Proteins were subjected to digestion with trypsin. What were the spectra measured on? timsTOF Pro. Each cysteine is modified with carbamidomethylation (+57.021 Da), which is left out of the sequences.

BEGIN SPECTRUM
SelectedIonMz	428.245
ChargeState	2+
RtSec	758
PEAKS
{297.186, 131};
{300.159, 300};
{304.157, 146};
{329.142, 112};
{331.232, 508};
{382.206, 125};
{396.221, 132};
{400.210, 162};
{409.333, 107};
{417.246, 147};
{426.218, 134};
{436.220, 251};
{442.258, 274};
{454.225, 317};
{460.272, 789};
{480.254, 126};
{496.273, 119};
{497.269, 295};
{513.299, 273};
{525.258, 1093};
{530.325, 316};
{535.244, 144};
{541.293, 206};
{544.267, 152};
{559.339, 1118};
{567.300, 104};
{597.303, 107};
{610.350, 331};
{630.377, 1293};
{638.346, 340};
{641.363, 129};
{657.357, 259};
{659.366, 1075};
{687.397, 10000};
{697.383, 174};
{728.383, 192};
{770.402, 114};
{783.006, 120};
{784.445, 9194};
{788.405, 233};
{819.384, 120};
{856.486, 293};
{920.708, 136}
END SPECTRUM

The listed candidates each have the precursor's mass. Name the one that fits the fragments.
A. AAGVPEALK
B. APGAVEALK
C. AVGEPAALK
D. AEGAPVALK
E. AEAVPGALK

B, sequence APGAVEALK.

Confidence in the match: secure
Ion assignments: 331.232 -> y3+; 396.221 -> b5+; 442.258 -> y4-H2O+; 454.225 -> internal PGAVE; 460.272 -> y4+; 497.269 -> a6+; 525.258 -> b6+; 559.339 -> y5+; 630.377 -> y6+; 687.397 -> y7+; 784.445 -> y8+